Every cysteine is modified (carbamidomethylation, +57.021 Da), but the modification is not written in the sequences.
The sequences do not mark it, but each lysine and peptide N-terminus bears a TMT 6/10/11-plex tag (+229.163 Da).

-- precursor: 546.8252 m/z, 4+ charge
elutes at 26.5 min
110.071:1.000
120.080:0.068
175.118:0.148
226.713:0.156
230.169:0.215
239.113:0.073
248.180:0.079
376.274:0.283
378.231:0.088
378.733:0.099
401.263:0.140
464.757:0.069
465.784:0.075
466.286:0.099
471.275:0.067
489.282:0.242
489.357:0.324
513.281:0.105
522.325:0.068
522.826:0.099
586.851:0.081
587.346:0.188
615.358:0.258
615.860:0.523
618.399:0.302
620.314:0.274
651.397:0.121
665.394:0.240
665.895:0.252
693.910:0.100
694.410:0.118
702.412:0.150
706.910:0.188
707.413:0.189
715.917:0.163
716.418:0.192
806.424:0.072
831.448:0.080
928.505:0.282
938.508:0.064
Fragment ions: 376.274 y1 +K, 489.357 y2 +L, 618.399 y3 +E, 378.231 y4²⁺ +H, 401.263 b3²⁺ +VKD, 465.784 b4²⁺ +E, 522.325 b5²⁺ +L, 586.851 b6²⁺ +E, 615.358 b7²⁺ +G, 239.113 TH internal, 110.071 Imm-H, 230.169 intact tag
Ranking:
1) VKDELEGVTHELK (0.99)
Molecular formula: C89[13C]12H169N20[15N]3O29
Mass error: -2.4 ppm
Intensity explained: 40%
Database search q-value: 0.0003
Observed mass: 2183.272 Da
Residues whose order the peaks leave open: V1-D3, V8-T9

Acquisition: Sample origin: Arabidopsis thaliana. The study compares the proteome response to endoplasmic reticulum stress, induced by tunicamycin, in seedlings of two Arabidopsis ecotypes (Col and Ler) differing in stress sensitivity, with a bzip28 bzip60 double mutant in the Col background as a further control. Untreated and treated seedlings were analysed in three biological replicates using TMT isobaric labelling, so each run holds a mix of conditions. Experimental condition: material: whole seedlings. The digesting enzyme was trypsin. The fragmentation method was HCD, and the measurements were made on Q Exactive.